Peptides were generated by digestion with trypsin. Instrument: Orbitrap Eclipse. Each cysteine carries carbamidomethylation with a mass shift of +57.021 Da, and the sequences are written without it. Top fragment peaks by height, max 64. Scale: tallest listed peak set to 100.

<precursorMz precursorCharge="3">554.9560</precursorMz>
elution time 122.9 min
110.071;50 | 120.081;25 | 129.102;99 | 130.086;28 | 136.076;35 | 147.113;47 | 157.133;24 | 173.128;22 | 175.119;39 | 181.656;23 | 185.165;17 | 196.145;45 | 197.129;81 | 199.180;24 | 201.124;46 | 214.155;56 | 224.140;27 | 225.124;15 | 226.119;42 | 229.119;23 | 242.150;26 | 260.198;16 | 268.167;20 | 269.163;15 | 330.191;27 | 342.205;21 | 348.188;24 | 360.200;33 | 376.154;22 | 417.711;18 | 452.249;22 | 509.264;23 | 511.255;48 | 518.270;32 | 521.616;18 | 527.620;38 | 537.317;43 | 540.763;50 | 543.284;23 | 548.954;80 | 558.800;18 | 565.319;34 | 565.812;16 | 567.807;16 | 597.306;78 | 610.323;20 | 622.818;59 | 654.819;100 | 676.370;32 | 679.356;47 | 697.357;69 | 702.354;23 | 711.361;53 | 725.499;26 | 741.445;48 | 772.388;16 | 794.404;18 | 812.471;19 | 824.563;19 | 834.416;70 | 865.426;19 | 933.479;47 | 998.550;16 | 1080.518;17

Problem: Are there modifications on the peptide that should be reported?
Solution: Yes. The peptide carries the following: oxidation on M6.

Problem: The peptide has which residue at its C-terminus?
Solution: Lysine (K).

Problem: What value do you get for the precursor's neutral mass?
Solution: 1661.846 Da, found by subtracting 1.00728 from the m/z and multiplying the difference by 3.

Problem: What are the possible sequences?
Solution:
* QLLDLM(+15.99)VHSVYSNK	near certain

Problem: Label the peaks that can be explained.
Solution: 110.07 -> imm H, 129.10 -> y1-18, 130.09 -> y1-17, 136.08 -> imm Y, 147.11 -> y1, 201.12 -> int. LD-28, 214.16 -> a2, 224.14 -> b2-18, 225.12 -> b2-17, 229.12 -> int. LD, 242.15 -> b2, 342.21 -> int. LLD, 348.19 -> y3, 360.20 -> int. LM(+15.99)V, 376.15 -> int. DLM(+15.99), 417.71 -> y7^2, 452.25 -> b4-18, 511.26 -> y4, 518.27 -> b9-18^2, 540.76 -> y9^2, 548.95 -> precursor-18^3, 567.81 -> b10-18^2, 597.31 -> y10^2, 610.32 -> y5, 622.82 -> y11-64^2, 654.82 -> y11^2, 697.36 -> y6, 702.35 -> y12-18^2, 711.36 -> y12^2, 834.42 -> y7, 933.48 -> y8, 1080.52 -> y9